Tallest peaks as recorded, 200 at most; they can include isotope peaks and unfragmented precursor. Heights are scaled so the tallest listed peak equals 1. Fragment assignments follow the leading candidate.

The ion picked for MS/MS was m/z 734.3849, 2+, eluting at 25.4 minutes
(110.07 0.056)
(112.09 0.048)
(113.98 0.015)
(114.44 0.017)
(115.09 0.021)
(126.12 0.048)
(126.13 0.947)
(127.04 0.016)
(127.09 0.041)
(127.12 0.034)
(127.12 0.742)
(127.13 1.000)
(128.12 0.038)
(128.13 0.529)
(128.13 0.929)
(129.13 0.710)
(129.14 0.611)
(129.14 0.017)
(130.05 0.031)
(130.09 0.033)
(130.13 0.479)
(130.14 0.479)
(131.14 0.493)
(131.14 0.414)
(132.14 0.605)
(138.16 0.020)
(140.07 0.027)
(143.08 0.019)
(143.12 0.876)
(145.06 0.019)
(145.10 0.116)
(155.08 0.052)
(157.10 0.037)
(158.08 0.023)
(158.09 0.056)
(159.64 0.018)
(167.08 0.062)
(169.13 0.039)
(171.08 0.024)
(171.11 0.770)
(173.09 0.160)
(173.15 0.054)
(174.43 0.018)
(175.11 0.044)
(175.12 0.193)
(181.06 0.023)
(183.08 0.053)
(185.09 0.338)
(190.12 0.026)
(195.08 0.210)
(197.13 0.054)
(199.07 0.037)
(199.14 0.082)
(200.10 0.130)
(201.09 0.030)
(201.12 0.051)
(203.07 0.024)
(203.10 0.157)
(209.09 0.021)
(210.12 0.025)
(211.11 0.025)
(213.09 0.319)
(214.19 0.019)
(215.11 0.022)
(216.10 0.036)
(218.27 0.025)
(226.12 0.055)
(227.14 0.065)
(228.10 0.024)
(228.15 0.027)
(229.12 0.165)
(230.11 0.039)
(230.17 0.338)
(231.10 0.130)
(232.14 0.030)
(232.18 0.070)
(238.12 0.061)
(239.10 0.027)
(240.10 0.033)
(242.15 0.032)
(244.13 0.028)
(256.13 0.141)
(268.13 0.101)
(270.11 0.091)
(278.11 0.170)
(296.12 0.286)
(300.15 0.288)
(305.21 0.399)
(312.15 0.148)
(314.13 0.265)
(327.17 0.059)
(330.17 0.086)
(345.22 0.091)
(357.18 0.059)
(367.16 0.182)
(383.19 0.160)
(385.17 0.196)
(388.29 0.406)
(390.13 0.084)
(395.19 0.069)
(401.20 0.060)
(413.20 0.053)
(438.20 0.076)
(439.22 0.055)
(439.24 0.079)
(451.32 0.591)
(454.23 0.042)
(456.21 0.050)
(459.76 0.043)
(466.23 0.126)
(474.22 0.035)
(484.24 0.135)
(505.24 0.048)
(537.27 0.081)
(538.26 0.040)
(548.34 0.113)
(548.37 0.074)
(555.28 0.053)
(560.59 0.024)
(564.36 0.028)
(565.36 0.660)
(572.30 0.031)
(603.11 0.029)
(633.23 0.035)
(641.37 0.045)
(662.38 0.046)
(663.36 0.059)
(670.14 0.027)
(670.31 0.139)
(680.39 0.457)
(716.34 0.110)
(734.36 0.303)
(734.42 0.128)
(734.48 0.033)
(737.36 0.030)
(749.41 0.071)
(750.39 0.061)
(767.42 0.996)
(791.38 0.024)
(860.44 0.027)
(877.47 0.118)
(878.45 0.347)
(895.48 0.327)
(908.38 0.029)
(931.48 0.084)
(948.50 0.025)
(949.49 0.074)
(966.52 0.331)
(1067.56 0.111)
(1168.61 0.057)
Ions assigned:
y1 +K[TMTpro]	451.32
y2 +N	565.36
y3 +D	680.39
y4 +S	767.42
y5 +Q	895.48
y6 +A	966.52
y7 +T	1067.56
y8 +T	1168.61
b2 +AV	171.11
b3 +E	300.15
b4 +T	401.20
y2-NH3	548.34
y3-H2O	662.38
y3-NH3	663.36
y4-H2O	749.41
y4-NH3	750.39
y5-H2O	877.47
y5-NH3	878.45
y5-H2O 2+	439.24
y6-H2O	948.50
y6-NH3	949.49
b4-H2O	383.19
b5-H2O	484.24
b6-H2O	555.28
a2	143.12
int(TA-CO)	145.10
int(TA-H2O)	155.08
int(TA)	173.09
int(TT-CO)	175.11
int(TT-H2O)	185.09
int(AQ)	200.10
int(VE-CO)	201.12
int(SD)	203.07
int(TT)	203.10
int(VE-H2O)	211.11
int(ET-H2O)	213.09
int(QS)	216.10
int(VE)	229.12
int(ET)	231.10
int(VET-H2O)	312.15
int(VET)	330.17
intact tag	305.21
reporter ion	126.12
reporter ion	126.13
reporter ion	127.12
reporter ion	127.12
reporter ion	127.13
reporter ion	128.12
reporter ion	128.13
reporter ion	128.13
reporter ion	129.13
reporter ion	129.14
reporter ion	129.14
reporter ion	130.13
reporter ion	130.14
reporter ion	131.14
reporter ion	131.14
reporter ion	132.14
First choice: AVETTAQSDNK[TMTpro] [0.99]
PTMs: a TMTpro tag on K11 | Molecular formula: C54[13C]7H103N15[15N]2O24 | Monoisotopic mass: 1466.7537 Da | Error: +1.0 ppm | Explained intensity: 73% | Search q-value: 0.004 | Protein's organism: Mus musculus

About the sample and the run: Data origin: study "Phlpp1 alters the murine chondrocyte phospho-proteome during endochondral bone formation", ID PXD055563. The sample comes from Mus musculus. Experimental condition: material: chondrocytes; extract: total protein (unenriched); fraction: 07. Enzyme used for proteolysis: trypsin. The instrument used was Orbitrap Fusion Lumos.